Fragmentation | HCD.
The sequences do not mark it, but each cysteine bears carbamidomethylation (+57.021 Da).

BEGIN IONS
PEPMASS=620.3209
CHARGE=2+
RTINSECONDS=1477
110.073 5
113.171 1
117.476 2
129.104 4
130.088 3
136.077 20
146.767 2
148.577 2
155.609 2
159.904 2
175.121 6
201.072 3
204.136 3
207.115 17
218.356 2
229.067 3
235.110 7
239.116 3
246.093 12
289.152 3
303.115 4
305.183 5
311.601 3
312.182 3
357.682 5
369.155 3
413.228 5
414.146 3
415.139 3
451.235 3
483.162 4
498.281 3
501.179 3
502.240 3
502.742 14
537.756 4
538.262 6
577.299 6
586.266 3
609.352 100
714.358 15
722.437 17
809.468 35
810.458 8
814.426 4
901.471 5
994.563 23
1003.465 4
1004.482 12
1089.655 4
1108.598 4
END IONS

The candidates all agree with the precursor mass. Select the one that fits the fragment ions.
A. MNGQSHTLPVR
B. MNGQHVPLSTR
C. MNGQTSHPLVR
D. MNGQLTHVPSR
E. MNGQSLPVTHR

Answer: E
How many b and y ions match? 6 for A, 5 for B, 5 for C, 5 for D and 10 for E.

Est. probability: 99%
Marked peaks:
* 609.352 = y5
* 809.468 = y7
* 722.437 = y6
* 246.093 = b2
* 175.121 = y1
* 110.073 = imm. H
* 305.183 = y5^2+
* 413.228 = y3
* 1108.598 = y10
* 303.115 = b3
* 501.179 = b5-NH3
* 414.146 = b4-NH3
* 229.067 = b2-NH3
* 312.182 = y2
* 239.116 = int. TH